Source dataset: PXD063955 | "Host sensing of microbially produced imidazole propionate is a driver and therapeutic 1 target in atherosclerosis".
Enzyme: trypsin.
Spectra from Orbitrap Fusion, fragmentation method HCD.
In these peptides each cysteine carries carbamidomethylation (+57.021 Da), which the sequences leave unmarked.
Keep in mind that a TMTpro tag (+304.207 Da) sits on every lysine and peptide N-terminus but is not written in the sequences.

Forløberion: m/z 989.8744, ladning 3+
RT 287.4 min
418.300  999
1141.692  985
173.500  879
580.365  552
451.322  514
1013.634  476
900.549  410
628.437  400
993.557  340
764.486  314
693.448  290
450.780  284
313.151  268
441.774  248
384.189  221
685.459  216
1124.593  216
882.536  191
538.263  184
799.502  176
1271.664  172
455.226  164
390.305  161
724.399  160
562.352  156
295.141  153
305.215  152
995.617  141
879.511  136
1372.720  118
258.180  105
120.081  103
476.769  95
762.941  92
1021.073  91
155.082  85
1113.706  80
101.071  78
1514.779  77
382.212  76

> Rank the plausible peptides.
LPIGNTIQPSQAATFMNDAIEK
Conf.: firm

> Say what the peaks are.
451.322 y1; 580.365 y2; 693.448 y3; 764.486 y4; 879.511 y5; 993.557 y6; 1124.593 y7; 1271.664 y8; 1372.720 y9; 1514.779 y11; 418.300 b1; 628.437 b3; 685.459 b4; 799.502 b5; 900.549 b6; 1013.634 b7; 1141.692 b8; 562.352 y2-18; 882.536 b6-18; 995.617 b7-18; 390.305 a1; 295.141 internal QPS-18; 313.151 internal QPS; 382.212 internal PIGN; 384.189 internal PSQA; 455.226 internal PSQAA; 101.071 Imm-Q; 120.081 Imm-F; 305.215 tag ion

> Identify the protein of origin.
U4/U6 small nuclear ribonucleoprotein Prp3 (Prpf3, Q922U1), residues 181 to 202.

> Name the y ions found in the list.
y1, y2, y3, y4, y5, y6, y7, y8, y9 and y11.

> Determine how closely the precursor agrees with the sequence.
Calc. m/z 989.8750, error -0.6 ppm.

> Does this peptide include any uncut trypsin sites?
No site was missed.